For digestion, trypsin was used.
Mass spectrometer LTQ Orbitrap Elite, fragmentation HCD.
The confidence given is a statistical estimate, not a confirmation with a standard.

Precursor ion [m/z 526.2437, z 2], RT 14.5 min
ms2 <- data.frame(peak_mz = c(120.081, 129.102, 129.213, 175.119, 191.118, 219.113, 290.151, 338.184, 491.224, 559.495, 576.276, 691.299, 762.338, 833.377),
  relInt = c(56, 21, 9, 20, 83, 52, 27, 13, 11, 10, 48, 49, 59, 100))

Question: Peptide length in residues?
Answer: A total of 10 residues.

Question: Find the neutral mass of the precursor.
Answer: It comes to 1050.473 Da, via (m/z − 1.00728) × 2.

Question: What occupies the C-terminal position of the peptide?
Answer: Arginine, i.e. R.

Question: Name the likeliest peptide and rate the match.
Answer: AFAADGQTDR 99%

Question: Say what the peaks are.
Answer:
- y8, 833.377
- a2, 191.118
- b8, 762.338
- imm F, 120.081
- b2, 219.113
- y6, 691.299
- y5, 576.276
- b3, 290.151
- y1, 175.119

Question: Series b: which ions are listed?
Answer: b2, b3 and b8.

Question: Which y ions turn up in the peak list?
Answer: y1, y5, y6 and y8.

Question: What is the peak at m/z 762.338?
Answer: The peak at m/z 762.338 comes from b8, that is, the first 8 residues (AFAADGQT), charge 1+.